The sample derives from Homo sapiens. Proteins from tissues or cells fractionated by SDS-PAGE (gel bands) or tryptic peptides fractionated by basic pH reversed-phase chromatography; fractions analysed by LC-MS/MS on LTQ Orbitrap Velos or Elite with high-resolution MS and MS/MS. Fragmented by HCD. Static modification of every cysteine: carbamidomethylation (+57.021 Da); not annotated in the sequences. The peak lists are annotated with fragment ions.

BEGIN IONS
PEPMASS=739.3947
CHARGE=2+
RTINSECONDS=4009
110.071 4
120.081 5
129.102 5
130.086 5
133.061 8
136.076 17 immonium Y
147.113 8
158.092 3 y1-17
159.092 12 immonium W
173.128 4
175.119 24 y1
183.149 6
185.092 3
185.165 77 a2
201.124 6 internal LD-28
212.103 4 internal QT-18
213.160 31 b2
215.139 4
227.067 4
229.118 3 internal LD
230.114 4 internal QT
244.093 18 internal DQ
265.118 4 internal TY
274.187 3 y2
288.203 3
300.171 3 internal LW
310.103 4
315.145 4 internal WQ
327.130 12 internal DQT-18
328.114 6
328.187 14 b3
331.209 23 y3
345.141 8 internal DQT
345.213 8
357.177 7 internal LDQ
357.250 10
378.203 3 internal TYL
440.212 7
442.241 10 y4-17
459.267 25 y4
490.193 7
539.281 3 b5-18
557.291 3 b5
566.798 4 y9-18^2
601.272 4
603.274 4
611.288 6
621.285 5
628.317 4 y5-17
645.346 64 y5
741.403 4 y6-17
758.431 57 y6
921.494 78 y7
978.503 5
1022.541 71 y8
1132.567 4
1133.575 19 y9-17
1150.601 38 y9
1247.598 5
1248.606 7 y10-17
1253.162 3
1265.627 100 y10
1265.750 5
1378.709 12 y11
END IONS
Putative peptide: VLDQTYLWQGVR 99%
Intensity explained: 85% | Backbone bonds with an ion: 11 of 11 | Protein match: Translation initiation factor eIF2B subunit epsilon (EIF2B5, Q13144) | Location: 390-401 | Species: Homo sapiens